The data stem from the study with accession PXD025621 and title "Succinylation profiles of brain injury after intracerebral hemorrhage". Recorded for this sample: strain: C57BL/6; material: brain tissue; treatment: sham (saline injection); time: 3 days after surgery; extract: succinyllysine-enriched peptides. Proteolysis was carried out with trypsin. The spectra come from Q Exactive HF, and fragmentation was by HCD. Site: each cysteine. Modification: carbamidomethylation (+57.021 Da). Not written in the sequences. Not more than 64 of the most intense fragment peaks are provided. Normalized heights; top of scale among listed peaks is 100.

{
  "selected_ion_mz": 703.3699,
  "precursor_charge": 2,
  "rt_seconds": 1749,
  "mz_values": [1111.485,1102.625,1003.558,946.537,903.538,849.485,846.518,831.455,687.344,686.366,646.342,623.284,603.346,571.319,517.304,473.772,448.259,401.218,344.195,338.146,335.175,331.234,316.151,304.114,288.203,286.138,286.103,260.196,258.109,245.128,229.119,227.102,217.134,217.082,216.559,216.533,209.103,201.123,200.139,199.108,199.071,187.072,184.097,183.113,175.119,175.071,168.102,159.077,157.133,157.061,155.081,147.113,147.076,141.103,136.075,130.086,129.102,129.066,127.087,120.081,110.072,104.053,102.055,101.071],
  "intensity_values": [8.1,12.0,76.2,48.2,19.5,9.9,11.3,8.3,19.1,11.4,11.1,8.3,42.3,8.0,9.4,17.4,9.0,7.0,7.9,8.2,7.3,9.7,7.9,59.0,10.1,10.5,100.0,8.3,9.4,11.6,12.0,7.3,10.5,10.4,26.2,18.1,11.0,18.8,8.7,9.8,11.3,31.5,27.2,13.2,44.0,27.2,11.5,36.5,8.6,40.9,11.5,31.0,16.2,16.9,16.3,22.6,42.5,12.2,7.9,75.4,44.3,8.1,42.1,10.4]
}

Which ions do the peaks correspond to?
imm. E	102.06
imm. F	120.08
int(GP-CO)	127.09
a2+	147.08
int(GP)	155.08
b2-H2O+	157.06
b2+	175.07
y1+	175.12
int(SE-H2O)	199.07
int(EV-CO)	201.12
int(SE)	217.08
int(PF-CO)	217.13
int(EV)	229.12
int(PF)	245.13
b3-H2O+	286.10
int(EVG)	286.14
y2+	288.20
b3+	304.11
int(SK[Succinyl])	316.15
int(PFV)	344.20
int(VGPF)	401.22
y7++	473.77
y4+	603.35
y6+	849.49
y7+	946.54
y8+	1003.56
y9+	1102.63

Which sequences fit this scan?
SSEVGPFVSK[Succinyl]IR
Probability: 0.90
Also possible: n/a

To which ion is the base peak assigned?
At m/z 286.103 the ion is b3-H2O+, which denotes the first 3 residues (SSE), charge 1+ after loss of water.

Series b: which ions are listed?
b2 and b3.